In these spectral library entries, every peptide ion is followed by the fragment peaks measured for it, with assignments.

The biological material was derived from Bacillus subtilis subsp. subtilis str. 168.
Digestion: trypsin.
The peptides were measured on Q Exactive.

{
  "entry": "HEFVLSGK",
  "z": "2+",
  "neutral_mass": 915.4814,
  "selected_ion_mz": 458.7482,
  "data": [[110.072, 100, "immonium H"], [120.082, 4, "immonium F"], [129.103, 41, "y1-H2O+"], [130.087, 19, "y1-NH3+"], [138.067, 4], [147.113, 26, "y1+"], [157.134, 3], [175.119, 6], [186.124, 11, "y2-H2O+"], [187.108, 3, "y2-NH3+"], [194.093, 4], [200.139, 4], [201.124, 3, "int(LS)"], [204.135, 26, "y2+"], [219.150, 4, "int(FV-CO)"], [221.104, 5], [234.145, 6], [239.114, 21, "a2+"], [247.145, 5, "int(FV)"], [249.099, 11, "b2-H2O+"], [267.109, 39, "b2+"], [273.157, 3, "y3-H2O+"], [277.118, 6, "int(EF)"], [291.167, 33, "y3+"], [358.177, 2, "int(EFV-H2O)"], [376.186, 7, "int(EFV)"], [396.167, 11, "b3-H2O+"], [404.251, 13, "y4+"], [414.177, 13, "b3+"], [462.238, 6], [485.252, 4, "a4+"], [503.319, 3, "y5+"], [513.246, 21, "b4+"], [600.311, 7], [626.332, 6, "b5+"], [650.388, 16, "y6+"], [713.365, 2, "b6+"], [761.425, 2, "y7-H2O+"], [779.432, 13, "y7+"], [916.489, 19, "prec+"]]
}
Reliability: 0.99

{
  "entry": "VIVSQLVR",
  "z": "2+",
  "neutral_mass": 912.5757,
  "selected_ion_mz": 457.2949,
  "data": [[101.071, 3, "immonium Q"], [116.071, 2], [120.081, 17], [129.066, 2], [130.065, 17], [143.082, 2], [146.060, 1], [158.093, 3, "y1-NH3+"], [159.077, 3], [159.092, 6], [159.112, 2, "int(VS-CO)"], [171.077, 1], [172.072, 2], [175.120, 15, "y1+"], [185.165, 100, "a2+"], [187.108, 1, "int(VS)"], [213.160, 38, "b2+"], [219.149, 9], [245.124, 2], [246.121, 1], [247.143, 4], [257.159, 1, "y2-NH3+"], [262.150, 4], [274.187, 3, "y2+"], [312.225, 2, "b3+"], [315.168, 2, "int(VSQ)"], [316.163, 2], [333.188, 8], [387.268, 3, "y3+"], [404.224, 15], [428.249, 3, "int(IVSQ)"], [475.260, 2], [515.329, 6, "y4+"], [532.280, 2], [589.303, 4], [602.361, 39, "y5+"], [646.330, 7], [701.431, 94, "y6+"], [747.367, 4], [814.512, 9, "y7+"]]
}
Reliability: 0.99